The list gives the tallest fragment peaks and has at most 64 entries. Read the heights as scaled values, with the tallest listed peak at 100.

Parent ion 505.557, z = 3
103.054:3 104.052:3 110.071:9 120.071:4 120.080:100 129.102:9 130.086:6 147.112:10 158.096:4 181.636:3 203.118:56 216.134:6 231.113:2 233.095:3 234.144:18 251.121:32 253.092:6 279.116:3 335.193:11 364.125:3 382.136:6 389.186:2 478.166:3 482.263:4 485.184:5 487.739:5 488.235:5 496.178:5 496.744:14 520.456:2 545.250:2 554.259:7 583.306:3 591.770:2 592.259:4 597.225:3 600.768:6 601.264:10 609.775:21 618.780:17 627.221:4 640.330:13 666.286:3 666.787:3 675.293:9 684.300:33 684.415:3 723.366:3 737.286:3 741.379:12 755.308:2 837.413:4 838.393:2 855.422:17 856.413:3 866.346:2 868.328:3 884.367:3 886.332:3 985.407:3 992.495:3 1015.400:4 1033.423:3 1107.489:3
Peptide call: FMEDHNTGTFTSK [very high]
Modified residues: none | Molecular formula: C65H95N17O23S | Calculated monoisotopic mass: 1513.6507 Da | Intensity explained: 73% | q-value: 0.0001 | Termini: one end was not made by the enzyme
Annotated peaks:
- immonium M, 104.05
- immonium H, 110.07
- immonium F, 120.08
- y1-H2O, 129.10
- y1-NH3, 130.09
- y1, 147.11
- y2-H2O, 216.13
- y2, 234.14
- a2, 251.12
- int(DH), 253.09
- b2, 279.12
- y3, 335.19
- int(EDH-H2O), 364.13
- int(EDH), 382.14
- y4, 482.26
- y9-H2O 2+, 487.74
- y9-NH3 2+, 488.24
- int(EDHN), 496.18
- y9 2+, 496.74
- y10-H2O 2+, 545.25
- y10 2+, 554.26
- y5, 583.31
- y11-H2O 2+, 609.78
- y11 2+, 618.78
- y6, 640.33
- y12-H2O 2+, 675.29
- y12 2+, 684.30
- y7-H2O, 723.37
- y7, 741.38
- y8-H2O, 837.41
- y8-NH3, 838.39
- y8, 855.42
- y9, 992.50
- b9-H2O, 1015.40
- b9, 1033.42

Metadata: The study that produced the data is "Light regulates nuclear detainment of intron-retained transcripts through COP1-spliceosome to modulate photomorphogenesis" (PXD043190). Species sampled: Arabidopsis thaliana. Recorded for this sample: genotype: DCS1 overexpression (YFP tag); treatment: immunoprecipitation bait DCS1 (YFP tag). The peptides result from digestion with trypsin. The measurements used Orbitrap Fusion as the mass spectrometer and HCD for fragmentation.